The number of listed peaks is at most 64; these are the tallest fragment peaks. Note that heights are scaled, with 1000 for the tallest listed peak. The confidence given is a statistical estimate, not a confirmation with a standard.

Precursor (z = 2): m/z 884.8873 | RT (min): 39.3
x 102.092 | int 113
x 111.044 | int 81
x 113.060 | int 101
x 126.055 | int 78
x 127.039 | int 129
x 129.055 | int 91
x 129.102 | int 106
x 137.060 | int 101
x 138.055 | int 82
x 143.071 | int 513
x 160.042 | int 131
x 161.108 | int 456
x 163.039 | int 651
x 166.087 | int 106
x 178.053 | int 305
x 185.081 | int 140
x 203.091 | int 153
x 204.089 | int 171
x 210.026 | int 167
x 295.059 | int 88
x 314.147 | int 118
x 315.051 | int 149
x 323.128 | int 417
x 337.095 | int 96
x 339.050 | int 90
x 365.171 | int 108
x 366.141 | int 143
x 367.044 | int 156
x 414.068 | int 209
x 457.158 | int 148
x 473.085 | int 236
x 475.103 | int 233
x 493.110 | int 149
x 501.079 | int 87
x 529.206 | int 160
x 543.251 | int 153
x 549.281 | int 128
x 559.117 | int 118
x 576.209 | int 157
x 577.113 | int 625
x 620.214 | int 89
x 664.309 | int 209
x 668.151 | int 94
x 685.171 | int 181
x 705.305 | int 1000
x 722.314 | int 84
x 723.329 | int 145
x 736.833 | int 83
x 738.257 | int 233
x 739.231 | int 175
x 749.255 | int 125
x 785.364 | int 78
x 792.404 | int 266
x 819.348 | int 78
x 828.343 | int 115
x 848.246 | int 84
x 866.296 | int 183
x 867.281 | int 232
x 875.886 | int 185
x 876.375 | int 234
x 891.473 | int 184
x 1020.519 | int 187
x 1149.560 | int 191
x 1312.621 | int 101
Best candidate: (pyro)-QANC(cam)YEEVKDRC(cam)TL [99%]
Formula: C72H113N21O27S2 | Monoisotopic mass: 1767.7556 Da | Explained intensity: 17% | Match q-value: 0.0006 | From protein: Cofilin-1 (CFL1, P23528) | Location: 136-149 | Taxon: Homo sapiens | Precursor neutral mass: 1767.760 Da | Order taken from the database: Q1-N3, R11-L14
Matched peaks: 549.281 y4, 620.214 b5, 664.309 y5, 736.833 y11^2+, 749.255 b6, 792.404 y6, 875.886 prec-H2O^2+, 876.375 prec-NH3^2+, 891.473 y7, 1020.519 y8, 1149.560 y9, 1312.621 y10

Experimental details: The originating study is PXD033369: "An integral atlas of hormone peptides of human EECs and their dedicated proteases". The specimen is from Homo sapiens. Conditions of this sample: genotype: CPE knockout. The peptides were measured without protease digestion. Note that the instrument was Orbitrap Exploris 480.